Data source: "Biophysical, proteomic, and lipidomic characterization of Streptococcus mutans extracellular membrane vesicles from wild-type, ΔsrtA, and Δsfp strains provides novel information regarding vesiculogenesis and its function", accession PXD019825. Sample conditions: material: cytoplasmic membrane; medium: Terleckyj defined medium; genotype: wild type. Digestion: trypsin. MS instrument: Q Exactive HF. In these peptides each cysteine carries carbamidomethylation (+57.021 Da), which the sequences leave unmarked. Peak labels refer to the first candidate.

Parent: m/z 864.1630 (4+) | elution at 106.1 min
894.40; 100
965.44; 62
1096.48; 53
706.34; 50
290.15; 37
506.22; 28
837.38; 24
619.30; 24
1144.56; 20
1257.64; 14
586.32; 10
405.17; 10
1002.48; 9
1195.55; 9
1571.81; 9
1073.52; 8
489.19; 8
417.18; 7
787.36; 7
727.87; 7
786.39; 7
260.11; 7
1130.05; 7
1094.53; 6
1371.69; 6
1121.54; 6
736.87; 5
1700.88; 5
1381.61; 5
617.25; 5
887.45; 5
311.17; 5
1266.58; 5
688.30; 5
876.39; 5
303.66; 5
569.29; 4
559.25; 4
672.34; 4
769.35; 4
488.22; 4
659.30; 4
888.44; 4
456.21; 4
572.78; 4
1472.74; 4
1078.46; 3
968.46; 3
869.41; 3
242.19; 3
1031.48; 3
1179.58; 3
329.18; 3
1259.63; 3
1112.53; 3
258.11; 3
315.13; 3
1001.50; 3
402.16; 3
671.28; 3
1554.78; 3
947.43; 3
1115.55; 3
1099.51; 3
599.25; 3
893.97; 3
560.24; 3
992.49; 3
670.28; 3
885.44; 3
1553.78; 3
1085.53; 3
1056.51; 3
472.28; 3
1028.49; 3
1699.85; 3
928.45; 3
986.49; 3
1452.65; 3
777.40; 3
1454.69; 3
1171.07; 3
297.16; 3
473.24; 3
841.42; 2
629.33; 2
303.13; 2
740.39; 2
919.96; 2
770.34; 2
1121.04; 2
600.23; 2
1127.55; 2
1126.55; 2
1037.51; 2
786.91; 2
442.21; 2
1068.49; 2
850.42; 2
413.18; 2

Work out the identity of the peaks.
  242.19 b2
  258.11 internal-DAA
  260.11 internal-MAG
  290.15 y2
  303.13 internal-QSS
  311.17 internal-LNT-H2O
  315.13 internal-QAD
  329.18 internal-LNT
  402.16 internal-SQAD
  405.17 y3
  417.18 internal-PGFD
  472.28 b4
  473.24 internal-KTEN
  488.22 internal-PGFDA
  489.19 y4-NH3
  506.22 y4
  559.25 internal-PGFDAA
  569.29 b5-NH3
  572.78 b11(2+)
  586.32 b5
  619.30 y5
  629.33 b12(2+)
  706.34 y6
  727.87 b14-H2O(2+)
  736.87 b14(2+)
  740.39 b7
  777.40 b15-H2O(2+)
  837.38 y7
  876.39 y8-H2O
  885.44 b17-NH3(2+)
  887.45 b8
  894.40 y8
  947.43 y9-H2O
  965.44 y9
  992.49 b19-H2O(2+)
  1001.50 b19(2+)
  1002.48 b9
  1073.52 b10
  1078.46 y10-H2O
  1085.53 b21-H2O(2+)
  1094.53 b21(2+)
  1096.48 y10
  1121.04 b22-H2O(2+)
  1121.54 b22-NH3(2+)
  1126.55 b11-H2O
  1127.55 b11-H2O 13C
  1130.05 b22(2+)
  1144.56 b11
  1171.07 b23-NH3(2+)
  1179.58 b23(2+)
  1195.55 y11
  1257.64 b12
  1266.58 y12
  1371.69 b13
  1381.61 y13
  1452.65 y14
  1472.74 b14
  1554.78 b15-NH3
  1571.81 b15

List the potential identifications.
  IKTENPGFDAALNTVQSSQADAVMAGMSITDDR, 99%